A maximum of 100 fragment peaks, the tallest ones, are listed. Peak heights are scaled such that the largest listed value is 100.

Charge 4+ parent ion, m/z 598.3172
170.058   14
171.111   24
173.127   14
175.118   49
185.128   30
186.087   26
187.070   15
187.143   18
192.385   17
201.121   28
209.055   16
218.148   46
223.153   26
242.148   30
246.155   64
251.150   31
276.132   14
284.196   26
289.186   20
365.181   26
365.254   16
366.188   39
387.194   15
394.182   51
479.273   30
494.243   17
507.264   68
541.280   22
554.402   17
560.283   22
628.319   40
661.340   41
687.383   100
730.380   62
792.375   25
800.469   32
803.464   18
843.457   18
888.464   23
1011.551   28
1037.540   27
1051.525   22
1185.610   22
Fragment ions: y1+ 175.12 | y2+ 246.16 | y5+ 560.28 | y7+ 730.38 | y8+ 843.46 | y10+ 1037.54 | y12++ 661.34 | b2+ 171.11 | b3+ 284.20 | internal-GIA 242.15
Peptide call: LGLLGGSFNPIHFGHLGIAQDAR, probability 0.90
Share of listed intensity explained: 28% | Bonds covered: 9 of 22 | Residues whose order the peaks leave open: L1-G2, L4-I11, H12-F13, G14-H15, G17-I18, A19-D21

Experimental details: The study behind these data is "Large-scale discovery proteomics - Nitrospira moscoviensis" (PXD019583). Taxonomy: Nitrospira moscoviensis. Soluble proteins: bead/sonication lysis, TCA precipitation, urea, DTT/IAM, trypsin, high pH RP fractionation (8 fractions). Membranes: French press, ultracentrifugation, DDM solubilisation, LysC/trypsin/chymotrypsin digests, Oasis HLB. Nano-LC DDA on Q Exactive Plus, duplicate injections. The sample: run type: fraction series; strain: M-1; genome: NZ_CP011801.1; material: cells; medium: NOB mineral salts medium with nitrite; setting: membrane bioreactor, steady state; extract: soluble protein fraction, high pH reversed-phase fractionated; fraction: high pH fraction 8. Cleaved with trypsin.